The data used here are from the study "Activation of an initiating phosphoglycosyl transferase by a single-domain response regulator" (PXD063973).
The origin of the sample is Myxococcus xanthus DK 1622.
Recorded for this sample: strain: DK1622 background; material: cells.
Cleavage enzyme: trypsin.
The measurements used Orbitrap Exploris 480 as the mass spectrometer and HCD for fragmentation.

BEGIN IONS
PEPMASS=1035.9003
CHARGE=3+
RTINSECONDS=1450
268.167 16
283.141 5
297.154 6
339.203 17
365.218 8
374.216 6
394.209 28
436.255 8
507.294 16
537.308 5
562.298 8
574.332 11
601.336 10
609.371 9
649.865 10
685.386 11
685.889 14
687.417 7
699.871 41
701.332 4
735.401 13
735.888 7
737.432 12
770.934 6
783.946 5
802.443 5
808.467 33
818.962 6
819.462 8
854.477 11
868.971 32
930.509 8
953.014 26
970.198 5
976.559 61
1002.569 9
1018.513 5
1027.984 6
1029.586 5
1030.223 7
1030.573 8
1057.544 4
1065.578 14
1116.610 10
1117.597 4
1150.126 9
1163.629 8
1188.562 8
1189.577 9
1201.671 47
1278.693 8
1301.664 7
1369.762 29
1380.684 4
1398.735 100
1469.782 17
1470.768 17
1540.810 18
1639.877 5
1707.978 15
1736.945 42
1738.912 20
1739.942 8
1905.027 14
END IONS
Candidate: GAAPK[+14.0157]AQVAPAPQPAPVAAPGQSVQDISLQAR
Reliability: likely, 80%
Precursor neutral mass: 3104.679 Da
Matched peaks: {"268.167": "int. VAP", "283.141": "int. PGQ", "297.154": "b_4", "339.203": "int. VAPA", "365.218": "int. PAPV", "374.216": "y_3", "394.209": "int. PAPQ", "436.255": "int. PAPVA", "507.294": "int. PAPVAA", "537.308": "b_12^2+", "562.298": "int. PAPQPA", "574.332": "y_5", "601.336": "b_13^2+", "609.371": "int. PK[+14.0157]AQVA", "649.865": "b_14^2+", "685.386": "b_15^2+", "685.889": "b_15^2+ 13C", "687.417": "y_6", "699.871": "y_13^2+", "735.401": "y_14^2+", "737.432": "b_8", "802.443": "y_7", "808.467": "b_9", "818.962": "b_18^2+", "819.462": "b_18^2+ 13C", "854.477": "b_19^2+", "868.971": "y_17^2+", "930.509": "y_8", "953.014": "y_19^2+", "976.559": "b_11", "1029.586": "y_9", "1030.223": "p-NH3^3+", "1065.578": "y_21^2+", "1116.610": "y_10", "1201.671": "b_13", "1301.664": "y_12", "1369.762": "b_15", "1398.735": "y_13", "1469.782": "y_14", "1540.810": "y_15", "1639.877": "y_16", "1707.978": "b_19", "1736.945": "y_17", "1905.027": "y_19"}